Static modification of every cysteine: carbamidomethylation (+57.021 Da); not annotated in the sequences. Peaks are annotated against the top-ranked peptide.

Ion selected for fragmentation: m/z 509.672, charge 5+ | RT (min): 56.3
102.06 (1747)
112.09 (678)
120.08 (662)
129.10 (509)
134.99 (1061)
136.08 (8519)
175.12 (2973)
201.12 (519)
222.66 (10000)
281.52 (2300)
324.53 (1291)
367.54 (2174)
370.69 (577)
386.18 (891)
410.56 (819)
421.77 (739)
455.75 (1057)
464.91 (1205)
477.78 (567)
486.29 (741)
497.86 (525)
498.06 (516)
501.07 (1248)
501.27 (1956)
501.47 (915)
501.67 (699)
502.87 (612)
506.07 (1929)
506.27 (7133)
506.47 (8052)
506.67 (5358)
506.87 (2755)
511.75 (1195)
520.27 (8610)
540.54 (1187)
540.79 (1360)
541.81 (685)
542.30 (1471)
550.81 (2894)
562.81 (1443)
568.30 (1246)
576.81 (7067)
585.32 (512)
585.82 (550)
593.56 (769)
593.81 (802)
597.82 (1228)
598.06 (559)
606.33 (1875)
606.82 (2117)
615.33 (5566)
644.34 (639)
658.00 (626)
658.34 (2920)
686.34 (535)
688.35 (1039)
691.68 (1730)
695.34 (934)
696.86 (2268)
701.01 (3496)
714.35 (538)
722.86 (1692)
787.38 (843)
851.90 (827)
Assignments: imm. E at 102.06, imm. R-NH3 at 112.09, imm. Y at 136.08, y1 at 175.12, y3 2+ at 222.66, y6 3+ at 281.52, y7 3+ at 324.53, y8 3+ at 367.54, b6 2+ at 370.69, b3 at 386.18, y9 3+ at 410.56, y6 2+ at 421.77, b8 2+ at 455.75, y10 3+ at 464.91, y7-NH3 2+ at 477.78, y7 2+ at 486.29, p-H2O 5+ at 506.07, p-NH3 5+ at 506.27, p-NH3 5+ 13C at 506.47, p-NH3 5+ 13C2 at 506.67, p-NH3 5+ 13C3 at 506.87, b9-NH3 2+ at 511.75, b9 2+ at 520.27, y8-H2O 2+ at 541.81, y8-NH3 2+ at 542.30, y8 2+ at 550.81, b10-NH3 2+ at 568.30, b10 2+ at 576.81, y9-H2O 2+ at 606.33, y9-NH3 2+ at 606.82, y9 2+ at 615.33, b16 3+ at 658.00, b11 2+ at 658.34, y10-NH3 2+ at 688.35, y10 2+ at 696.86, b17 3+ at 701.01, b12-NH3 2+ at 714.35, b12 2+ at 722.86, b13 2+ at 787.38, b14 2+ at 851.90
Candidate: [Carbamyl]-GREPTRVAELYEEELRELRR
Assignment confidence: 99%
Mods: carbamylation on the N-terminus
Molecular formula: C107H178N36O36
Calculated monoisotopic mass: 2543.3204 Da
Bond coverage: 12 of 19
Species: Homo sapiens
Precursor neutral mass: 2543.324 Da

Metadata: Sample organism: Homo sapiens. Experimental condition: run type: fraction series; material: ureter tissue; clinical group: healthy; extract: whole tissue protein extract, OFFGel isoelectric focusing prefractionation, tryptic digest; method: Q Exactive, 120 min reversed-phase gradient, DDA; fraction: OFFGel fraction 4. Proteolytic enzyme: trypsin. Method used for fragmentation: HCD.